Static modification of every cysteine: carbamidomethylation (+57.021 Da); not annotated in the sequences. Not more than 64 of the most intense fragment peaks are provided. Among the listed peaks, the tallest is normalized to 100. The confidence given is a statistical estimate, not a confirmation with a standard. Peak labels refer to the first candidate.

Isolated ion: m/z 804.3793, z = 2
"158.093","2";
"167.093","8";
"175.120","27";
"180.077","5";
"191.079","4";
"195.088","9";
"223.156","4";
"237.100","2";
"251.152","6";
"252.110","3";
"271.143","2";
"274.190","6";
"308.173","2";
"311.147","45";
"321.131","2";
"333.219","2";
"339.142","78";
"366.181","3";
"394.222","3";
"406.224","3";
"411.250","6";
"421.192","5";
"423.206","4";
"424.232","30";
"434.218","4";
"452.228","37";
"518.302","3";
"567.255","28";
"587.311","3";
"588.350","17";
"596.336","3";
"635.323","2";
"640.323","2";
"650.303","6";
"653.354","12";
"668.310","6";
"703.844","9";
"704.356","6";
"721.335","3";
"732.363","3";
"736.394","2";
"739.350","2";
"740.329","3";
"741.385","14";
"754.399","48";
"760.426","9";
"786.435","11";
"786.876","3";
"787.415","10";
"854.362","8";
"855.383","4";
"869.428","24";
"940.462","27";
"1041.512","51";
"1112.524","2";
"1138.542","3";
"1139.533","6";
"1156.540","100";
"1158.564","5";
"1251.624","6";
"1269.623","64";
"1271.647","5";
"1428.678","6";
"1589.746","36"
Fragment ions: 175.120 y1, 274.190 y2, 411.250 y3, 596.336 y5, 653.354 y6, 754.399 y7, 869.428 y8, 940.462 y9, 1041.512 y10, 1156.540 y11, 1269.623 y12, 635.323 y12^2, 703.844 y13^2, 732.363 y14^2, 339.142 b4, 452.228 b5, 567.255 b6, 668.310 b7, 739.350 b8, 854.362 b9, 158.093 y1-17, 394.222 y3-17, 736.394 y7-18, 1138.542 y11-18, 1251.624 y12-18, 321.131 b4-18, 434.218 b5-18, 650.303 b7-18, 721.335 b8-18, 311.147 a4, 424.232 a5, 167.093 internal GH-28, 195.088 internal GH, 223.156 internal HL-28, 251.152 internal HL, 252.110 internal GGH, 308.173 internal GHL, 366.181 internal HLD
Putative peptide: SGGHLDTADTGGQHVR 0.99
Modified residues: none; Elemental formula: C64H102N24O25; Calculated mass: 1606.7448 Da

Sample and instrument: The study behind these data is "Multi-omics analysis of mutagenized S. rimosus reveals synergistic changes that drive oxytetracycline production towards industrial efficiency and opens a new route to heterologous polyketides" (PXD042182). The sample was taken from Streptomyces rimosus subsp. rimosus. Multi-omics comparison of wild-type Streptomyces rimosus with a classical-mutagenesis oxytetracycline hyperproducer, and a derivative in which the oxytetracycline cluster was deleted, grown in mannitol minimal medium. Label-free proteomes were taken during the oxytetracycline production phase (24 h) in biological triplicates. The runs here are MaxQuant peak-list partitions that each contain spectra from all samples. The sample: material: cells. Enzyme used for proteolysis: trypsin. Source instrument: Q Exactive HF. Peaks come from MaxQuant's processed lists, in which most multiply charged fragments are given as 1+.